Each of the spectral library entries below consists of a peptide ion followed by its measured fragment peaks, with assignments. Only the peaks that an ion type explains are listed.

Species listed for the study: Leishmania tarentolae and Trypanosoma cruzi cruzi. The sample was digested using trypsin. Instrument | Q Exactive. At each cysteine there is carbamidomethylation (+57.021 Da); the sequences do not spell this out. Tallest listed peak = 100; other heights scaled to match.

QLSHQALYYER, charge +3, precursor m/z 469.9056
101.071 17 a(1)
110.072 12 immonium H
136.076 86 immonium Y
158.092 7 y(1)-NH3
175.119 51 y(1)
225.098 10 int SH
288.648 43 b(5)-H2O++
289.138 9 b(5)-NH3++
304.161 24 y(2)
324.165 27 b(6)-H2O++
353.157 9 int SHQ
448.230 10 b(4)-H2O
449.214 15 b(4)-NH3
450.198 12 y(3)-NH3
463.902 11 p-H2O+++
466.239 14 b(4)
467.225 61 y(3)
540.266 10 y(8)++
577.270 49 b(5)-NH3
613.258 8 y(4)-NH3
630.287 100 y(4)
648.310 63 b(6)-NH3
743.372 35 y(5)
814.406 31 y(6)
942.472 11 y(7)
Confidence in the match: 0.99

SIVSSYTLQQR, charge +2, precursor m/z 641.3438
136.076 8 immonium Y
173.128 100 a(2)
175.119 7 y(1)
201.123 72 b(2)
300.190 13 b(3)
303.178 5 y(2)
431.236 8 y(3)
439.228 8 y(7)-H2O++
544.319 9 y(4)
645.367 21 y(5)
808.432 24 y(6)
895.462 35 y(7)
982.493 96 y(8)
1081.562 48 y(9)
Confidence in the match: 0.99

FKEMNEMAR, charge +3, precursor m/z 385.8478
84.045 23 immonium E-H2O
84.081 35 immonium K-NH3
87.056 7 immonium N
102.055 30 immonium E
104.053 39 immonium M
120.081 100 immonium F
158.093 12 y(1)-NH3
175.119 55 y(1)
229.130 17 y(2)-NH3
246.155 96 y(2)
276.168 9 b(2)
377.195 54 y(3)
405.211 15 b(3)
488.230 11 y(4)-H2O
506.239 23 y(4)
880.363 8 y(7)
Confidence in the match: 0.98